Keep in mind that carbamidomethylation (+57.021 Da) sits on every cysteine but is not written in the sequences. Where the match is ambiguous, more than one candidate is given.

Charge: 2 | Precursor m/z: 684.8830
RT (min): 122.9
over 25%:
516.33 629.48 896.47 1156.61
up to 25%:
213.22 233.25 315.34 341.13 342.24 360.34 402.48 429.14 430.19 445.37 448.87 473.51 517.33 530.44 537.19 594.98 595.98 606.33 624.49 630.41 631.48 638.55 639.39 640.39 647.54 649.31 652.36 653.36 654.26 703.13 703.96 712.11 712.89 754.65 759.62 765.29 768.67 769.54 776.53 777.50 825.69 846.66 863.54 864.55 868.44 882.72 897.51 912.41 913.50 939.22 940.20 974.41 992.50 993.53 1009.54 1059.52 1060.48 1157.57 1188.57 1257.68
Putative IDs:
* IVFLPFGYAVDK (90%)
Mods: none
Formula: C69H101N13O16
Mass error: +1.8 ppm
Backbone bonds with an ion: 4 of 11
Protein's organism: Drosophila melanogaster
Neutral mass: 1367.751 Da
Stretches of unproven order: I1-V2, P5-F6, G7-K12
Fragment ions: 213.22 is b2, 360.34 is b3, 445.37 is a4, 448.87 is y8²⁺, 652.36 is y6, 653.36 is y6 isotope, 896.47 is y8, 897.51 is y8 isotope, 992.50 is y9-NH3, 993.53 is y9-NH3 isotope, 1009.54 is y9, 1156.61 is y10, 1157.57 is y10 isotope

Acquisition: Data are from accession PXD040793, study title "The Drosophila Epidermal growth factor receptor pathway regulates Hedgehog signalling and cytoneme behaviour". Sample species: Drosophila melanogaster. The study asks how the EGFR pathway regulates Hedgehog signalling and cytoneme behaviour in Drosophila epithelia, with a focus on the Hh co-receptor Ihog. To find Ihog-binding proteins, larvae expressing Ihog-RFP or RFP alone were lysed, the tagged proteins were pulled down with RFP-Trap beads, and the co-precipitated proteins were identified by LC-MS/MS. Sample details: material: whole larvae; genotype: act-Gal4, Gal80ts > UAS-Ihog-RFP; treatment: RFP-Trap pull-down of Ihog-RFP; time: 18 h transgene expression; extract: RFP-Trap immunoprecipitate. Digestion was done with trypsin. Run on LTQ Orbitrap Velos, fragmented with CID. The fragment scans are low resolution (about ±0.5 m/z).